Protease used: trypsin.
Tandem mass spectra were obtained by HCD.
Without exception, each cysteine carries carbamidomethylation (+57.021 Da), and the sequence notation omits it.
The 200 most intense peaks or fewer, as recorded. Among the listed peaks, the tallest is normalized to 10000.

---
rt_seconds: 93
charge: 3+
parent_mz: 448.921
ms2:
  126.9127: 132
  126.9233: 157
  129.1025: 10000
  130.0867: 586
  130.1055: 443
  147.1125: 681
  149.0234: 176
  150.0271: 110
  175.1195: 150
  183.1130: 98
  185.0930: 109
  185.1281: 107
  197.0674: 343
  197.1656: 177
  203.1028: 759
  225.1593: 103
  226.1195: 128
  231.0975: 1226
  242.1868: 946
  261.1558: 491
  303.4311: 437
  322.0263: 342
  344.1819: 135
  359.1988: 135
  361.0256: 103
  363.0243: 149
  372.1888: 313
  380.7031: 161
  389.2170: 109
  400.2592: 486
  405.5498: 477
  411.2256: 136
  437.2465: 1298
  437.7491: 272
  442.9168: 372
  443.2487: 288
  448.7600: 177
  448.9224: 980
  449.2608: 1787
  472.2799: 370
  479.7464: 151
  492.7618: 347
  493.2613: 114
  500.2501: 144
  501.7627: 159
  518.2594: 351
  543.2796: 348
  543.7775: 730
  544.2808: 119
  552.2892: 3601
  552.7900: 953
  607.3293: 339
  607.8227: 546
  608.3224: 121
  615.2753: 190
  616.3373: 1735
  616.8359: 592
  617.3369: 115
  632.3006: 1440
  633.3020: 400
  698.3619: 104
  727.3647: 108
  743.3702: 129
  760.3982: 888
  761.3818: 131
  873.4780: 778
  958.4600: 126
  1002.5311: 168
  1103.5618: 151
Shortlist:
#1 LKTELKNEQNK | high
Modified residues: none
Chemical formula: C57H101N17O20
Calculated monoisotopic mass: 1343.7409 Da
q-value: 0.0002
Stretches of unproven order: none
Annotation:
y1 +K 147.1125
y2 +N 261.1558
y3 +Q 389.2170
y4 +E 518.2594
y5 +N 632.3006
y6 +K 760.3982
y6^2+ 380.7031
y7 +L 873.4780
y7^2+ 437.2465
y8 +E 1002.5311
y8^2+ 501.7627
y9 +T 1103.5618
y9^2+ 552.2892
y10^2+ +K 616.3373
y10^3+ 411.2256
b2 +LK 242.1868
b4 +TE 472.2799
y1-H2O 129.1025
y1-NH3 130.0867
y3-NH3 372.1888
y4-H2O 500.2501
y5-NH3 615.2753
y6-NH3 743.3702
y8-H2O^2+ 492.7618
y9-H2O^2+ 543.2796
y9-NH3^2+ 543.7775
y10-H2O^2+ 607.3293
y10-NH3^2+ 607.8227
b2-NH3 225.1593
p-H2O^3+ 442.9168
p^3+ 448.9224
int. TE-CO 203.1028
int. TE 231.0975
int. TEL 344.1819
y1-H2O isotope 130.1055
y7^2+ isotope 437.7491
p-H2O^3+ isotope 443.2487
y8-H2O^2+ isotope 493.2613
y9-NH3^2+ isotope 544.2808
y9^2+ isotope 552.7900
y10-NH3^2+ isotope 608.3224
y10^2+ isotope 616.8359
y10^2+ 2nd isotope 617.3369
y5 isotope 633.3020